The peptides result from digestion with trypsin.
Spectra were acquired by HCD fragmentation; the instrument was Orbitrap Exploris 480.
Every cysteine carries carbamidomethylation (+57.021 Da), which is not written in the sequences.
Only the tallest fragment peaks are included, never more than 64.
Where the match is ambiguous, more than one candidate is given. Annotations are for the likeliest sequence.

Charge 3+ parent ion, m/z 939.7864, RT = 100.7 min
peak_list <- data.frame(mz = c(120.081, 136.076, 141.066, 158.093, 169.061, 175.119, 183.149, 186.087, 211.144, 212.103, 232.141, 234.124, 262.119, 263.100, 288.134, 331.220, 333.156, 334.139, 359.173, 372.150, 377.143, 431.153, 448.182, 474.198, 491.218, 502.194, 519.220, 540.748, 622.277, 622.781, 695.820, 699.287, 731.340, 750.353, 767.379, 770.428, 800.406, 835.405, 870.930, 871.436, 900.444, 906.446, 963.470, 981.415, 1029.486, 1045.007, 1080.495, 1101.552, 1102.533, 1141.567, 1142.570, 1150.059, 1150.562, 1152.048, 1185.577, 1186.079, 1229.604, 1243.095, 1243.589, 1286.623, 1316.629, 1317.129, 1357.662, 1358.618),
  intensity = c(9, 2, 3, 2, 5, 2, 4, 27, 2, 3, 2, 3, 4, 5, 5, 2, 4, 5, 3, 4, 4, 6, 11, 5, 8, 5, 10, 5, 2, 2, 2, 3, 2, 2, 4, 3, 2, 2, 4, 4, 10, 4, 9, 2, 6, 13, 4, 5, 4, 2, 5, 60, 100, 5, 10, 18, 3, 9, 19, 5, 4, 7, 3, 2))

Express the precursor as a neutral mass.
Neutral mass: 2816.337 Da; formula: (m/z − 1.00728) × 3.

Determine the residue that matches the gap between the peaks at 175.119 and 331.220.
The step is 156.101; arginine (R) has residue mass 156.101 and matches it.

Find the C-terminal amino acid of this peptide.
R, arginine.

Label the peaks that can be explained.
m/z 175.12: y1 +R
m/z 331.22: y2 +R
m/z 770.43: y7
m/z 750.35: y14 2+
m/z 835.41: y16 2+ +AV
m/z 870.93: y17 2+ +A
m/z 906.45: y18 2+ +A
m/z 963.47: y19 2+ +N
m/z 1045.01: y20 2+ +Y
m/z 1101.55: y21 2+ +I
m/z 1150.06: y22 2+ +P
m/z 1185.58: y23 2+ +A
m/z 1243.10: y24 2+ +D
m/z 1316.63: y25 2+ +F
m/z 186.09: b2 +AN
m/z 333.16: b3 +F
m/z 448.18: b4 +D
m/z 519.22: b5 +A
m/z 1141.57: y22-NH3 2+
m/z 169.06: b2-NH3
m/z 431.15: b4-NH3
m/z 502.19: b5-NH3
m/z 158.09: a2
m/z 183.15: int(PI-CO)
m/z 211.14: int(PI)
m/z 234.12: int(NF-CO)
m/z 262.12: int(NF)
m/z 263.10: int(FD)
m/z 334.14: int(FDA)
m/z 377.14: int(NFD)
m/z 120.08: immonium F
m/z 136.08: immonium Y
m/z 871.44: y17 2+ isotope
m/z 1150.56: y22 2+ isotope
m/z 1186.08: y23 2+ isotope
m/z 1243.59: y24 2+ isotope
m/z 1317.13: y25 2+ isotope

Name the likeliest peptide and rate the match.
ANFDAPIYNAAAVAAEEEAEPAAAERR [almost certain, 99%]

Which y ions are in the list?
y1, y2, y7, y14, y16, y17, y18, y19, y20, y21, y22, y23, y24 and y25.